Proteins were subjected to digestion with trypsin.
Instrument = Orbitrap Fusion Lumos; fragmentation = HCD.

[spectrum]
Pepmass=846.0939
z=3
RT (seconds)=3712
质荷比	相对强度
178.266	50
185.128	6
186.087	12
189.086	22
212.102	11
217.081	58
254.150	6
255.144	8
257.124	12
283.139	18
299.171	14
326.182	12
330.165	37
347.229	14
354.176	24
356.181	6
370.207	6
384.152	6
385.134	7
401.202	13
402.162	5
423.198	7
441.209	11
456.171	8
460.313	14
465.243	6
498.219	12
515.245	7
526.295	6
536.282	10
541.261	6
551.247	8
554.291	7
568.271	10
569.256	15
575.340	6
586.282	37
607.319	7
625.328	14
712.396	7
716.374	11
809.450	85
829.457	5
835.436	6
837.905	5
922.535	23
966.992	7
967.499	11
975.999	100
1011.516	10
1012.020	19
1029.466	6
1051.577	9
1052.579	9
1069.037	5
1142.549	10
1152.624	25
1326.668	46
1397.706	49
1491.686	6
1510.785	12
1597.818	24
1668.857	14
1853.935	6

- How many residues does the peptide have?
  25 amino acid residues.

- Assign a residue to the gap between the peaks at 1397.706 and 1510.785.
  Measured gap 113.079 versus residue mass 113.084: a match to leucine or isoleucine (L/I).

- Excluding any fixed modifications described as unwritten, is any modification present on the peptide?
  Yes, report propionamide on C15.

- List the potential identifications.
  SEIANAPGGAASLAC[Propionamide]TELPHDLSLK
Chance of being right: 0.90

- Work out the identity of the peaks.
  347.229 (y3), 460.313 (y4), 575.340 (y5), 712.396 (y6), 809.450 (y7), 922.535 (y8), 1051.577 (y9), 526.295 (y9++), 1152.624 (y10), 1326.668 (y11), 1397.706 (y12), 1510.785 (y13), 1597.818 (y14), 1668.857 (y15), 1853.935 (y18), 975.999 (y19++), 1011.516 (y20++), 217.081 (b2), 330.165 (b3), 401.202 (b4), 515.245 (b5), 586.282 (b6), 966.992 (y19-H2O++), 498.219 (b5-NH3), 568.271 (b6-H2O), 569.256 (b6-NH3), 189.086 (a2), 185.128 (internal IA), 186.087 (internal AN), 212.102 (internal PGG), 257.124 (internal ANA), 283.139 (internal NAP), 299.171 (internal IAN), 354.176 (internal ANAP), 370.207 (internal IANA), 441.209 (internal PGGAAS), 967.499 (y19-H2O++ iso1), 1012.020 (y20++ iso1), 1052.579 (y9 iso1)

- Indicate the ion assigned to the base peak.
  The peak at m/z 975.999 is assigned to y19++, which represents the last 19 residues (PGGAASLACTELPHDLSLK), charge 2+.

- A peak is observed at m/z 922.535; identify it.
  At m/z 922.535 the ion is y8, which denotes the last 8 residues (LPHDLSLK), charge 1+.